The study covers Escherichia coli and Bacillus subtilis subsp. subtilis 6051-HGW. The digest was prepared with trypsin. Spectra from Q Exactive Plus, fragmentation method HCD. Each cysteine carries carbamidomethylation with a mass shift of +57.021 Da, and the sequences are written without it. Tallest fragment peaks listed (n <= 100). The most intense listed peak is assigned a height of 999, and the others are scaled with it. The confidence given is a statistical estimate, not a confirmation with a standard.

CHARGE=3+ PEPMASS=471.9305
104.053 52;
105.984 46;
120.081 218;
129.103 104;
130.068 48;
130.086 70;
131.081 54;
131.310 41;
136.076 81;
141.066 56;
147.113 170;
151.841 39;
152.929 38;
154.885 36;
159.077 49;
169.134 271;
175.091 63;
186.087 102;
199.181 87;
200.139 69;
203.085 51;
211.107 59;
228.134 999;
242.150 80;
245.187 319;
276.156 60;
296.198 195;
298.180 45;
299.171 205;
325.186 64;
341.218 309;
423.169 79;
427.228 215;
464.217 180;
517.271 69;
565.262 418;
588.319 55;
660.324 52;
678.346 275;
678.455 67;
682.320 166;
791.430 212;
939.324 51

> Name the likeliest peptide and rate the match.
ANLQPVLITGMEK - very high, 99%

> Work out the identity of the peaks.
mz,ion
104.053,immonium M
129.103,y1-H2O
130.068,y2-NH3++
130.086,y1-NH3
147.113,y1
186.087,b2
276.156,y2
299.171,b3
325.186,int. QPV
427.228,b4
464.217,y4
565.262,y5
678.346,y6
791.430,y7

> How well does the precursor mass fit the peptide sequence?
Theory gives m/z 471.9305; the error is then 0.0 ppm.

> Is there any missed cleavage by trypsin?
Missed sites: 0.

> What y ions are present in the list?
y1, y2, y4, y5, y6 and y7.